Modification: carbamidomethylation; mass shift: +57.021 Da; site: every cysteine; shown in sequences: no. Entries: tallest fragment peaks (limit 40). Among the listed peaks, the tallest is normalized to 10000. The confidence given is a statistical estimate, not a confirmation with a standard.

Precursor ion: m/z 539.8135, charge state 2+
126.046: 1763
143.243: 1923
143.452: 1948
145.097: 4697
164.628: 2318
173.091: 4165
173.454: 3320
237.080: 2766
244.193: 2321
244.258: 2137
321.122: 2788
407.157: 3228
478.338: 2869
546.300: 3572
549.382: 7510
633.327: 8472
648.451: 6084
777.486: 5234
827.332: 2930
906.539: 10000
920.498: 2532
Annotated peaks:
  478.338 y4
  549.382 y5
  648.451 y6
  777.486 y7
  906.539 y8
  173.091 b2
  145.097 a2
ID: TAEEVAALIR[Label:13C(6)]
Assignment confidence: firm, 99%
Could also be: n/a
Modifications: a heavy SILAC label on R10; Precursor error: -0.1 ppm; Bond coverage: 5 of 9; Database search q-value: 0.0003; Species: Homo sapiens; Neutral mass: 1077.612 Da

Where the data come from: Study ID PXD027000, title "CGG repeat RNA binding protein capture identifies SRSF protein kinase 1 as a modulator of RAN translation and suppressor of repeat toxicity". The origin of the sample is Homo sapiens. The sample: strain: HEK293T; material: cells; extract: FLAG pull-down of PP7-tagged RNA. Proteolysis: trypsin. MS2 spectra: HCD, acquired on Orbitrap Fusion.